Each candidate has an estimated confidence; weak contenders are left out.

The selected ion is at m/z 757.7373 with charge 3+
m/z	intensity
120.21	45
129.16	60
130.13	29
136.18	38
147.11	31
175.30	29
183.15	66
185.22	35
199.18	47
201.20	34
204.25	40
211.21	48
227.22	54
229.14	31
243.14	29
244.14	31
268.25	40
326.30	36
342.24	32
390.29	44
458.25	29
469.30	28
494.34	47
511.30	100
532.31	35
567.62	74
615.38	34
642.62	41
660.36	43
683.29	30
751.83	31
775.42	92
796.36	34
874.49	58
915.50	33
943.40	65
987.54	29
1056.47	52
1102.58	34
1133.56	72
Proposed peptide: SGGTENHLFLLDLVDKNLTGK
P(correct): 99%
Modified residues: none; Elemental formula: C100H163N27O33; Calculated monoisotopic mass: 2270.1907 Da; Precursor error: -0.3 ppm; Bonds covered: 12 of 20; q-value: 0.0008; Observed mass: 2270.190 Da; Specificity: one end was not made by the enzyme; Residues the ladder does not order: S1-H7, N17-T19
Fragment ions: [(147.11, "y1+"), (204.25, "y2+"), (532.31, "y5+"), (660.36, "y6+"), (775.42, "y7+"), (874.49, "y8+"), (987.54, "y9+"), (494.34, "y9++"), (1102.58, "y10+"), (683.29, "b7+"), (342.24, "b7++"), (796.36, "b8+"), (943.40, "b9+"), (1056.47, "b10+"), (642.62, "b12++"), (751.83, "precursor-H2O+++"), (120.21, "Imm-F")]

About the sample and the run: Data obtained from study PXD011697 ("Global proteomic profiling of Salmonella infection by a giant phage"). The sample was sourced from Salmonella phage SPN3US. The sample: material: cells; medium: M9CA medium with glucose. Protease: trypsin. Instrument used: Orbitrap Fusion Lumos. Fragment tolerance: 0.5 m/z.